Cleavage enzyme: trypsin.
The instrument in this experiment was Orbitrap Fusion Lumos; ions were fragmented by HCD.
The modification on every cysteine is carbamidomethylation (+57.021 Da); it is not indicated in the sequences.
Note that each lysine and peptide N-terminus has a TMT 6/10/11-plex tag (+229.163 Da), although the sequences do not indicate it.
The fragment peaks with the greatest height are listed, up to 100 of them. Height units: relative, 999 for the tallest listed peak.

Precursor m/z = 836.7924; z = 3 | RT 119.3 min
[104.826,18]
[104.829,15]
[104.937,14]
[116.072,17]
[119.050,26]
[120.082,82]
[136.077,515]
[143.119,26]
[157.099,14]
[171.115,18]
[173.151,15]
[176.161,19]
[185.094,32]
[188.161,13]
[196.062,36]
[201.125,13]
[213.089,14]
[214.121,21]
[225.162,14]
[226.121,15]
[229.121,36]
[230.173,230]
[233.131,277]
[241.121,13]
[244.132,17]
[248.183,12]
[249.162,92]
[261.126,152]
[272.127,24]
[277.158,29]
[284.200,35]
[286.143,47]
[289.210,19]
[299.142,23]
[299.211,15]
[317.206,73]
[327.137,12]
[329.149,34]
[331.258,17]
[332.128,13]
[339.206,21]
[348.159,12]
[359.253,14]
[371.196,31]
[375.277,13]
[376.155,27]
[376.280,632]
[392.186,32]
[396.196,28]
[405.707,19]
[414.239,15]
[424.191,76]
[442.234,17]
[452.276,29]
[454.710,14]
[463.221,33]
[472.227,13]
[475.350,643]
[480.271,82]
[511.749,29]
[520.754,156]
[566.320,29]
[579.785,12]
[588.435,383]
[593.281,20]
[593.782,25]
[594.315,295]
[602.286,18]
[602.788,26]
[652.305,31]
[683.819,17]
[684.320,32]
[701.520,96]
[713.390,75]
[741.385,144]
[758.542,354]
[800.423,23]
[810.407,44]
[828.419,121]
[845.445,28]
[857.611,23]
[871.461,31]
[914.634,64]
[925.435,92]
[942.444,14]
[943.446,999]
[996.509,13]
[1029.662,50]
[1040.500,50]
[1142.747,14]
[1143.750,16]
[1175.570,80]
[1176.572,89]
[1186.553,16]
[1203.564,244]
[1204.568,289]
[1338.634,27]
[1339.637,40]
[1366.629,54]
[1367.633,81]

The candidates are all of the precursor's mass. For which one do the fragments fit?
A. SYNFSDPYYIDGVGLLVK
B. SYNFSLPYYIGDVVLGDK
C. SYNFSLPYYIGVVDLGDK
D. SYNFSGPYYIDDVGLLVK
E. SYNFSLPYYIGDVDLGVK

A, sequence SYNFSDPYYIDGVGLLVK. Matched b and y ions: 18 for A, 6 for B, 6 for C, 11 for D and 7 for E.

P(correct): 0.99
Labelled peaks: {"943.446": "b6", "475.350": "y2", "376.280": "y1", "136.077": "Y immonium", "588.435": "y3", "758.542": "y5", "594.315": "b3", "1204.568": "b8 M+1", "233.131": "internal-PY-CO", "1203.564": "b8", "230.173": "intact tag", "261.126": "internal-PY", "741.385": "b4", "828.419": "b5", "701.520": "y4", "249.162": "internal-YI-CO", "925.435": "b6-H2O", "1176.572": "a8 M+1", "120.082": "F immonium", "480.271": "b2", "1367.633": "b9 M+1", "1175.570": "a8", "424.191": "internal-PYY", "713.390": "a4", "317.206": "b1", "914.634": "y7", "1366.629": "b9", "1029.662": "y8", "1040.500": "b7", "286.143": "internal-IDG", "810.407": "b5-H2O", "1339.637": "a9 M+1", "229.121": "internal-ID", "284.200": "internal-GLL", "329.149": "internal-DGVG", "392.186": "internal-YID", "185.094": "internal-DP-CO", "652.305": "internal-PYYID", "277.158": "internal-YI", "566.320": "a3", "452.276": "a2", "376.155": "internal-DPY", "1338.634": "a9", "143.119": "internal-GL-CO", "272.127": "internal-DGV", "800.423": "a5", "299.142": "internal-YY-CO", "857.611": "y6", "214.121": "internal-GVG", "289.210": "a1", "171.115": "internal-GL", "1143.750": "y9 M+1", "213.089": "internal-DP", "359.253": "y1-NH3", "157.099": "internal-GV", "1142.747": "y9", "201.125": "internal-ID-CO", "327.137": "internal-YY"}